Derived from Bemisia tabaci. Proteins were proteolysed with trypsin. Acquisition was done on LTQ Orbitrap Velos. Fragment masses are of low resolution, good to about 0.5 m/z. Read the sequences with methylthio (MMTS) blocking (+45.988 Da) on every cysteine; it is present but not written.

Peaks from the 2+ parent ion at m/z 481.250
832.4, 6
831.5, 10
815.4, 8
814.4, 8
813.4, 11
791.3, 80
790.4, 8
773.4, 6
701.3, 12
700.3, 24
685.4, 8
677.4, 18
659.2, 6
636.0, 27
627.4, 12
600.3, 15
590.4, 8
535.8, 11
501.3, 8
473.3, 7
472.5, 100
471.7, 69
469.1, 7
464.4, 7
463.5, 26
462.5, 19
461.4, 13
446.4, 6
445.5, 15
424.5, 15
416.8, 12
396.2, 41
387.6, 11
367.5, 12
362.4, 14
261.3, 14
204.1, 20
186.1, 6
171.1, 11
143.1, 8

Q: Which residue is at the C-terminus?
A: Lysine, i.e. K.

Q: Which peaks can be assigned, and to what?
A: {"y3": 362.4, "y4": 461.4, "y5": 590.4, "y6": 677.4, "y7": 791.3, "y7^2+": 396.2, "b2": 171.1, "b5": 501.3, "b6": 600.3, "b8": 815.4, "y7-18": 773.4, "a2": 143.1, "precursor-18^2+": 472.5}

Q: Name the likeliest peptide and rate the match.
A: AVNSEVSQK
Conf.: confident

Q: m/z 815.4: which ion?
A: The annotation at m/z 815.4 is b8, which stands for the first 8 residues (AVNSEVSQ), charge 1+.

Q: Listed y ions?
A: y3, y4, y5, y6 and y7.

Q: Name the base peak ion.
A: m/z 472.5 is identified as precursor-18^2+, representing the whole peptide after loss of water.

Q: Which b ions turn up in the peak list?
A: b2, b5, b6 and b8.